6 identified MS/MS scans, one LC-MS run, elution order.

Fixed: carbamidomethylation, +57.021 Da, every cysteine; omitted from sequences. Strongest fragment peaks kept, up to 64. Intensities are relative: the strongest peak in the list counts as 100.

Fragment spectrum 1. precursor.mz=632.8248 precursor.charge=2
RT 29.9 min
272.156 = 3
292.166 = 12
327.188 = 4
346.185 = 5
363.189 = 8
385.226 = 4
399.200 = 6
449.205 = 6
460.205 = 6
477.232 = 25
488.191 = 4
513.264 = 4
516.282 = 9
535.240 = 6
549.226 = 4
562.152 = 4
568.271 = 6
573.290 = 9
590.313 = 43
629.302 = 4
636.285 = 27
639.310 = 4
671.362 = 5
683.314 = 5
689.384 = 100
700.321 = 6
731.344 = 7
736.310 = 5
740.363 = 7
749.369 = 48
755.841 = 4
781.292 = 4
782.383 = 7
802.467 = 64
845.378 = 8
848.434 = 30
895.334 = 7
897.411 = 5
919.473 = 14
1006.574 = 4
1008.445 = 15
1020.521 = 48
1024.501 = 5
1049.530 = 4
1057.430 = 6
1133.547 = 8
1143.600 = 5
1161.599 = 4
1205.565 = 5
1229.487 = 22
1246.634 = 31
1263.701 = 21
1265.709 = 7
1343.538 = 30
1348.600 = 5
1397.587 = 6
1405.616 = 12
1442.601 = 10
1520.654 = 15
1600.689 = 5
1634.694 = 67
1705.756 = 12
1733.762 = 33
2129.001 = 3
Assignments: 749.37 is y7; 1020.52 is y10; 848.43 is y8; 636.29 is y6; 919.47 is y9; 516.28 is b5; 1133.55 is y11-H2O; 399.20 is b4-H2O; 535.24 is y5; 346.19 is b3
Possible sequences:
- LMTAVITDDASK - confident
Molecular formula: C53H93N13O20S
Explained intensity: 22%
Organism: Flavobacterium johnsoniae

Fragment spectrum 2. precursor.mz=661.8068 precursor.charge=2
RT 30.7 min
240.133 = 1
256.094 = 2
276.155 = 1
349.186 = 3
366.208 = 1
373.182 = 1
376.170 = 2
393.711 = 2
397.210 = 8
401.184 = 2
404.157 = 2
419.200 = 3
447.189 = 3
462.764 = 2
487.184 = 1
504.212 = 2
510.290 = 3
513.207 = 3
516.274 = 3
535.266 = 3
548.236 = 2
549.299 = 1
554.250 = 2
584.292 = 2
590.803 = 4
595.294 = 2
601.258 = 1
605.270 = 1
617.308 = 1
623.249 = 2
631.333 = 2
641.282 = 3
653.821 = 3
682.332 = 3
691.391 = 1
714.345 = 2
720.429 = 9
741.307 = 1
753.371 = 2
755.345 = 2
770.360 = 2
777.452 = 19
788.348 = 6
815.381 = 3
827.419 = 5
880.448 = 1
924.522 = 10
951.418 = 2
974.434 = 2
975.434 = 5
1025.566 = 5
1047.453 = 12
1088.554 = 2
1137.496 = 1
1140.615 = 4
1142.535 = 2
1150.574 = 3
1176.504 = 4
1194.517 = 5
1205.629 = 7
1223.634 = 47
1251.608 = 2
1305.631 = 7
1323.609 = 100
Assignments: 1047.45 is b8; 788.35 is y6; 1194.52 is y9; 1176.50 is b9; 535.27 is b4; 682.33 is b5; 641.28 is y5; 349.19 is b3; 554.25 is y4; 974.43 is y7; 1137.50 is y8; 276.16 is y2
Possible sequences:
- KGYWFSYDEK - fairly confident
Molecular formula: C64H83N13O18
Explained intensity: 13%

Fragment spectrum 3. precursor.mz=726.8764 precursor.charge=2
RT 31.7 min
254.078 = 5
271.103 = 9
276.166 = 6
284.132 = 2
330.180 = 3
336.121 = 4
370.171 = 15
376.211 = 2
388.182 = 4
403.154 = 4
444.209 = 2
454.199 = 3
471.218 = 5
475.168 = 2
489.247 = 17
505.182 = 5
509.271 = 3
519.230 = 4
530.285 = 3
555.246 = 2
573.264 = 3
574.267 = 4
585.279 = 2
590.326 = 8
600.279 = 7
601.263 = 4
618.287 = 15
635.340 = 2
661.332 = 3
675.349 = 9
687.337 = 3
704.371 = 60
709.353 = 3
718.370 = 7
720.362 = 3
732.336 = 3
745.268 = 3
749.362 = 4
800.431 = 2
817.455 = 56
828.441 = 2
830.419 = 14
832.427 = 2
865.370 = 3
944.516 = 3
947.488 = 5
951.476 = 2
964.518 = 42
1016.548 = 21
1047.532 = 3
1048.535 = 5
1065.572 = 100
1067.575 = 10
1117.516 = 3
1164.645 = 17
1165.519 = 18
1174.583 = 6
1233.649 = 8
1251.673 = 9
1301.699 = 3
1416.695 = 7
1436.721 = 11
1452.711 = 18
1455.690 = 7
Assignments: 1065.57 is y9; 704.37 is y6; 817.46 is y7; 964.52 is y8; 1164.65 is y10; 370.17 is b4-H2O; 618.29 is b6-H2O; 1251.67 is y11; 271.10 is b3-H2O; 590.33 is y5; 1233.65 is y11-H2O; 718.37 is precursor-NH3++; 276.17 is y2; 1048.54 is y9-NH3; 471.22 is b5-H2O; 947.49 is y8-NH3; 388.18 is b4; 687.34 is y6-NH3; 800.43 is y7-NH3
Possible sequences:
- NSSVTFINTNVTR - confident
Molecular formula: C61H101N19O22
Explained intensity: 61%
Organism: Flavobacterium johnsoniae

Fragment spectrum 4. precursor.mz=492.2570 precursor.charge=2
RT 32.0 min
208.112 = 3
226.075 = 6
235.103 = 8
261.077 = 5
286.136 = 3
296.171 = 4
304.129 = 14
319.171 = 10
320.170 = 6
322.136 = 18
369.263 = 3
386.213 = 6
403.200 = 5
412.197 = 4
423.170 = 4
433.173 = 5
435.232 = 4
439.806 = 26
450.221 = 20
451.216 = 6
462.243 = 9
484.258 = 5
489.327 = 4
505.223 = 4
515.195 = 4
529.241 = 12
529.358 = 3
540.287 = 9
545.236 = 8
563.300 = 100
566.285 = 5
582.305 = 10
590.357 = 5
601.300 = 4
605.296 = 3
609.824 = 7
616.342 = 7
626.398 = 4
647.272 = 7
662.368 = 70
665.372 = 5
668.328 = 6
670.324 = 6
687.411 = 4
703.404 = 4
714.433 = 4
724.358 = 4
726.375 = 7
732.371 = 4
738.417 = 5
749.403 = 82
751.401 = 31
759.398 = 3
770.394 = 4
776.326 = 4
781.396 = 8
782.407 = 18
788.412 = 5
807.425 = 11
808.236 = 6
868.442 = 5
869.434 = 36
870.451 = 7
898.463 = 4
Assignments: 563.30 is y5; 749.40 is y7; 662.37 is y6; 450.22 is y4; 322.14 is b3; 304.13 is b3-H2O; 319.17 is y3; 403.20 is b4-H2O; 732.37 is y7-NH3
Possible sequences:
- SFSVIMSGR - confident
Molecular formula: C42H70N12O13S
Explained intensity: 45%

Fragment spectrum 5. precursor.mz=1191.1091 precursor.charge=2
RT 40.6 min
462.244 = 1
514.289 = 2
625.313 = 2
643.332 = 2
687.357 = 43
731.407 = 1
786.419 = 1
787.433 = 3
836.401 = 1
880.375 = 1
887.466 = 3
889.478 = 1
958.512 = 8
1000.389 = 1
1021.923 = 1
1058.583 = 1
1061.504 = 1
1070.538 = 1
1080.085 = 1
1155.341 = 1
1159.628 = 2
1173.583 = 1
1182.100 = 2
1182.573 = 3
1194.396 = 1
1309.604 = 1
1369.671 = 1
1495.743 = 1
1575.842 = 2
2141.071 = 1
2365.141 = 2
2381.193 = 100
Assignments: 2381.19 is precursor; 687.36 is y5; 958.51 is y8; 1182.57 is precursor-NH3++; 887.47 is y7; 1182.10 is precursor-H2O++; 643.33 is b6; 1575.84 is y14; 625.31 is b6-H2O; 514.29 is b5; 462.24 is y3; 786.42 is y6
Possible sequences:
- IEGTIEYTNTTTVATVPQWTR - fairly confident
Molecular formula: C105H165N27O36
Explained intensity: 86%

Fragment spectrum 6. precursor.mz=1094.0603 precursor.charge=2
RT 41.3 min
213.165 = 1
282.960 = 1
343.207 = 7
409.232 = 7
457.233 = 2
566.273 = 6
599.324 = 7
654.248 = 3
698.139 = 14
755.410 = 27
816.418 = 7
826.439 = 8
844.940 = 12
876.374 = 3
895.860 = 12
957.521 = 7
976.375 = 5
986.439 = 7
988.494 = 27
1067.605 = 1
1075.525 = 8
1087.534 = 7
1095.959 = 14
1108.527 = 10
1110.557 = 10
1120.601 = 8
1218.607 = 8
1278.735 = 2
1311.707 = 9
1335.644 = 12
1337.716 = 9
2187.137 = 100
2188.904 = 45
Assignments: 755.41 is y8; 1337.72 is y14; 826.44 is y9; 343.21 is y3; 599.32 is y6; 816.42 is y16++; 457.23 is b4; 1067.61 is y11
Possible sequences:
- LVDEVFM[Oxidation]GNVIQAGVGQAPAR - fairly confident
Molecular formula: C95H155N27O30S
Explained intensity: 17%

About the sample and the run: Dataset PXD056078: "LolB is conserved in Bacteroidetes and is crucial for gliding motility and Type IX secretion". This sample is of Flavobacterium johnsoniae origin. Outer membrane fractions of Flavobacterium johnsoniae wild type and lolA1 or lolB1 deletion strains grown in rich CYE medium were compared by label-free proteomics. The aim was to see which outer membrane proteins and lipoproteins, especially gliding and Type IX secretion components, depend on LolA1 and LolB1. Protease used: trypsin. The data come from timsTOF Pro.